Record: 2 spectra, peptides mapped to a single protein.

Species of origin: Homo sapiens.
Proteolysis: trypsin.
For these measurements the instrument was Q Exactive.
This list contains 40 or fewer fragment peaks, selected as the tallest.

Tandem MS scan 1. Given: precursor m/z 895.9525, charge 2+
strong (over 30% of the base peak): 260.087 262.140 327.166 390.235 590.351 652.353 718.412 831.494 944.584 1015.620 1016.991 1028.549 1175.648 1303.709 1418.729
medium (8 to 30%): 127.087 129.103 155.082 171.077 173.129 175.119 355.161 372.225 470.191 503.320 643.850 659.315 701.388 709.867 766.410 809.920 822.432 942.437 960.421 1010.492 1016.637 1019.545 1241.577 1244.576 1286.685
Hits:
#1 GDSIDQC[Carbamidomethyl]ALIQSIKDK [0.99]
Peak identities: 129.103 is y1-H2O, 260.087 is b3, 262.140 is y2, 355.161 is b4-H2O, 372.225 is y3-H2O, 390.235 is y3, 470.191 is b5-H2O, 503.320 is y4, 590.351 is y5, 643.850 is y11-NH3²⁺, 652.353 is y11²⁺, 701.388 is y6-NH3, 709.867 is y12²⁺, 718.412 is y6, 766.410 is y13²⁺, 809.920 is y14²⁺, 831.494 is y7, 944.584 is y8, 960.421 is b9, 1015.620 is y9, 1175.648 is y10, 1286.685 is y11-NH3, 1303.709 is y11, 1418.729 is y12

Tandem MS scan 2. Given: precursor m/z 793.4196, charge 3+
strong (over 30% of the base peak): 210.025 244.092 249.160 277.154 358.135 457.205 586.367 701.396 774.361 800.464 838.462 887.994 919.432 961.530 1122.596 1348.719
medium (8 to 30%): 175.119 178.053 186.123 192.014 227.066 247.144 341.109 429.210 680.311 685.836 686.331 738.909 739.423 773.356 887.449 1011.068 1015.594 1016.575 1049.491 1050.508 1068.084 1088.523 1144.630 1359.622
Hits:
#1 DQNVFVAQKGFESKVDAILNR [0.99]
Peak identities: 175.119 is y1, 186.123 is KG internal, 227.066 is b2-NH3, 244.092 is b2, 247.144 is VF internal, 341.109 is b3-NH3, 358.135 is b3, 429.210 is a4, 457.205 is b4, 586.367 is y5, 701.396 is y6, 738.909 is y13²⁺, 800.464 is y7, 838.462 is y15²⁺, 887.994 is y16²⁺, 961.530 is y17²⁺, 1011.068 is y18²⁺, 1015.594 is y9, 1068.084 is y19²⁺, 1144.630 is y10, 1348.719 is y12

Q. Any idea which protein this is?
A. Collagen alpha-3(VI) chain (COL6A3, P12111).